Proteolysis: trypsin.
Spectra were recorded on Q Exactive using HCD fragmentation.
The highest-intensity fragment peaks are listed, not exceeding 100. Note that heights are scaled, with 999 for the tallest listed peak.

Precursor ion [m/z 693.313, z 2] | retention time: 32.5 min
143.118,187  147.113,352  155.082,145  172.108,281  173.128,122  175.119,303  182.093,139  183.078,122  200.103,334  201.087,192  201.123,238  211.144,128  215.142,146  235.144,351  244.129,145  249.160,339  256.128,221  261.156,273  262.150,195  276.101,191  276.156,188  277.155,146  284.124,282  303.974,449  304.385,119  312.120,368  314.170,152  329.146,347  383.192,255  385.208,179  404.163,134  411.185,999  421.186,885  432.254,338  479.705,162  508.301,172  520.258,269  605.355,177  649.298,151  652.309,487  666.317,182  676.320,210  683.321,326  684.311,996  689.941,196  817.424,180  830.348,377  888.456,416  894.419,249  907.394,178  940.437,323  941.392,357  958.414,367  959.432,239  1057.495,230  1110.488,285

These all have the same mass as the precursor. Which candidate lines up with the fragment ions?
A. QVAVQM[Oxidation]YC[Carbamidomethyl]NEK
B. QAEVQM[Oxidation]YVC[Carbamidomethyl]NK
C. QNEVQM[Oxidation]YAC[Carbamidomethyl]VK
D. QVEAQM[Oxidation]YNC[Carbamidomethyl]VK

Answer B: QAEVQM[Oxidation]YVC[Carbamidomethyl]NK.

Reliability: confident
Matched peaks:
147.113  y1
172.108  a2
182.093  b2-H2O
183.078  b2-NH3
200.103  b2
201.087  int. AE
244.129  y2-NH3
261.156  y2
276.101  int. QM[Oxidation]
312.120  b3-NH3
329.146  b3
404.163  y3-NH3
411.185  b4-NH3
421.186  y3
479.705  y7^2+
520.258  y4
683.321  y5
684.311  precursor-H2O^2+
830.348  y6
894.419  y7-CH4SO
941.392  y7-NH3
958.414  y7
1057.495  y8